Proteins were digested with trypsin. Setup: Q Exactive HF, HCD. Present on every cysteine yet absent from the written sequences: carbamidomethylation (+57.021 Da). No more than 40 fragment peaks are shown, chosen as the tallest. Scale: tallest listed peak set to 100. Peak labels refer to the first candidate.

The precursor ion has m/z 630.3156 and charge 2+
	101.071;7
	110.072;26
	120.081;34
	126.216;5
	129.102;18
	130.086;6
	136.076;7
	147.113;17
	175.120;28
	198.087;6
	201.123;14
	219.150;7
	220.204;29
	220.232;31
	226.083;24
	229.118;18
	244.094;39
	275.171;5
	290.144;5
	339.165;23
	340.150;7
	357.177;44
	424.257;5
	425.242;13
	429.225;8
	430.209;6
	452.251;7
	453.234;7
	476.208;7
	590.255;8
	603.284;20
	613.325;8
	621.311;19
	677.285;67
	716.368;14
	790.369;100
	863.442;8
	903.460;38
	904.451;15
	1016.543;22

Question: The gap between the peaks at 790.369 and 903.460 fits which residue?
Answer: The spacing of 113.091 matches leucine or isoleucine (L/I), whose residue mass is 113.084.

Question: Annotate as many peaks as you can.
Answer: {"y1 +R": 175.12, "y2 +D": 290.14, "y4 +GE": 476.21, "y5 +N": 590.26, "y6 +S": 677.29, "y7 +L": 790.37, "y8 +I": 903.46, "y9 +L": 1016.54, "b2 +QD": 244.09, "b3 +L": 357.18, "b2-H2O": 226.08, "b3-H2O": 339.17, "b3-NH3": 340.15, "b4-H2O": 452.25, "b4-NH3": 453.23, "a1": 101.07, "prec-H2O++": 621.31, "int. LS": 201.12, "int. DL": 229.12}

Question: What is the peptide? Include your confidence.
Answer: QDLILSNGEDR
P(correct): 99%
Next best: none found